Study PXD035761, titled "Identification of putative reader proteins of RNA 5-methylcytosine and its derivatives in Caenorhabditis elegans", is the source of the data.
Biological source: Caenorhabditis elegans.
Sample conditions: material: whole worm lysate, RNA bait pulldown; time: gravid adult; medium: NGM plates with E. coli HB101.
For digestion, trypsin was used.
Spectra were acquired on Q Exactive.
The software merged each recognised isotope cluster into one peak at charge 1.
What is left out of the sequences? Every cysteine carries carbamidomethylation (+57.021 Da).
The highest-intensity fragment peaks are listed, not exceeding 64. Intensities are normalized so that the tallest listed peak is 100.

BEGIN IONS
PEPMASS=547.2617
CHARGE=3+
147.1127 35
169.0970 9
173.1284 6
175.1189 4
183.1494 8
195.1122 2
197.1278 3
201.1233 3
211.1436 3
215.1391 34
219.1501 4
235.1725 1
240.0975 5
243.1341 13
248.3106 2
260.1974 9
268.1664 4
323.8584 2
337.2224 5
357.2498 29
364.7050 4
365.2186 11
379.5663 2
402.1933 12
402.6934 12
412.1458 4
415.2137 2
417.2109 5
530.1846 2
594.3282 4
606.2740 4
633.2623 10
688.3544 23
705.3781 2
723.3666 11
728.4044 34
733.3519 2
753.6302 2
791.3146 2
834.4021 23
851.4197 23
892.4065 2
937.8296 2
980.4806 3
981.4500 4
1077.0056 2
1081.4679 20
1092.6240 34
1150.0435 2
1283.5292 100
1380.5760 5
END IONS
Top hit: RRPYDDYDSDPIK - firm, 99%
Formula: C71H106N20O25
Monoisotopic mass: 1638.7638 Da
Mass error: -0.3 ppm
Intensity explained: 46%
Cleavages seen: 6 of 12
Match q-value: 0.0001
From protein: C3H1-type domain-containing protein (CELE_Y53G8AR.9, Q9N3F7)
Order not fixed by the main ion series: R1-D5, Y7-D8, S9-D10
Marked peaks:
147.1127	y1 +K
260.1974	y2 +I
357.2498	y3 +P
688.3544	b5
402.1933	b6++ +D
1081.4679	b8 +YD
1283.5292	b10 +SD
1380.5760	b11 +P
633.2623	b10-H2O++
183.1494	int PI-CO
211.1436	int PI